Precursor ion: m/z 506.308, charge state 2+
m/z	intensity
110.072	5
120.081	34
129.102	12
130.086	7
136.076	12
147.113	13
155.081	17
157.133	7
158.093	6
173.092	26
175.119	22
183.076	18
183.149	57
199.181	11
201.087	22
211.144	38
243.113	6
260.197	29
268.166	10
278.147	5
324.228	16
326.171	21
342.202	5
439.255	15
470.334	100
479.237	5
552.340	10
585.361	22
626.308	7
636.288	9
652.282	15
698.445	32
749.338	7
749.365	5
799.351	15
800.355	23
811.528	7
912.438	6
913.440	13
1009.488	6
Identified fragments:
147.113	y1
260.197	y2
470.334	y4
585.361	y5
698.445	y6
811.528	y7
201.087	b2
129.102	y1-H2O
130.086	y1-NH3
183.076	b2-H2O
173.092	a2
324.228	int. PLL
326.171	int. LDP
342.202	int. ILD
439.255	int. ILDP
Best candidate: EAILDPLLK 0.99
Modifications: none
Explained intensity: 50%
Backbone bonds with an ion: 6 of 8
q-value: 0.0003
Residues the ladder does not order: E1-A2, P6-L7

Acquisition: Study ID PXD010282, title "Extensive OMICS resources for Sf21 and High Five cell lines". Species listed for the study: Spodoptera frugiperda and Trichoplusia ni. The sample was digested using trypsin. Peaks come from MaxQuant's processed lists, in which most multiply charged fragments are given as 1+.